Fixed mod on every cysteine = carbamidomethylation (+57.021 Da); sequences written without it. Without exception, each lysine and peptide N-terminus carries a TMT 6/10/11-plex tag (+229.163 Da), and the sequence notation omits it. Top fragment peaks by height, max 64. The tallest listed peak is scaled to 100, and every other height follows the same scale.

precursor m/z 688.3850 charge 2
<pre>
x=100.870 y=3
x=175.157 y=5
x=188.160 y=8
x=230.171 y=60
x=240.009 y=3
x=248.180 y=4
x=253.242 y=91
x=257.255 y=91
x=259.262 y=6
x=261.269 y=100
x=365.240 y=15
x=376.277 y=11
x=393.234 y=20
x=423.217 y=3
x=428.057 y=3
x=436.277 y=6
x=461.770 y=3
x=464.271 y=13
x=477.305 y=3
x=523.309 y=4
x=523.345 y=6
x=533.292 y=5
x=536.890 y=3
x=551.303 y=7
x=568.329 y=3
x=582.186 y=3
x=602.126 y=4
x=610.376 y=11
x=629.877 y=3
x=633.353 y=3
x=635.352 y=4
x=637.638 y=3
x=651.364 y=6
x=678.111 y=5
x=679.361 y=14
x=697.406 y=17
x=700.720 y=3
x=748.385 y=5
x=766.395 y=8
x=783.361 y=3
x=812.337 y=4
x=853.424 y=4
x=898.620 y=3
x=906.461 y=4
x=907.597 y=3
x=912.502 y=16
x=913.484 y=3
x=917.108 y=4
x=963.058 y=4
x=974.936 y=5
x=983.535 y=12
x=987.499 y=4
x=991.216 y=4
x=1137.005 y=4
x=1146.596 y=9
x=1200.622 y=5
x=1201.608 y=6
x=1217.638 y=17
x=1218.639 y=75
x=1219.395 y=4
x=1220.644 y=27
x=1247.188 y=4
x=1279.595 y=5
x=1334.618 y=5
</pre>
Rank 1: YASQSSFK
Probability correct: 0.99
Close rivals: -
PTMs: only the fixed ones | Theoretical neutral mass: 1374.7549 Da | Precursor mass error: +0.4 ppm | Matched intensity: 30% | Bond coverage: 7 of 7 | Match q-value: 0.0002 | Source protein: Uncharacterized protein (MGAL_10B054671, A0A8B6E647) | Taxon: Mytilus galloprovincialis | Measured neutral mass: 1374.755 Da
Marked peaks: 376.277 = y1, 523.345 = y2, 610.376 = y3, 697.406 = y4, 912.502 = y6, 983.535 = y7, 393.234 = b1, 464.271 = b2, 551.303 = b3, 679.361 = b4, 766.395 = b5, 853.424 = b6, 533.292 = b3-H2O, 748.385 = b5-H2O, 365.240 = a1, 436.277 = a2, 523.309 = a3, 651.364 = a4, 230.171 = cleaved tag

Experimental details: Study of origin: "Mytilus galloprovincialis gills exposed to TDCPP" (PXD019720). Organism(s): Mytilus galloprovincialis. Conditions of this sample: run type: fraction series; material: gills; mixed conditions: control, solvent control (acetone) and TDCPP 10 µg/L at 7 and 28 days; extract: high pH reversed-phase peptide fraction; fraction: fraction 6. Digestion enzyme: trypsin. The data come from LTQ Orbitrap Elite.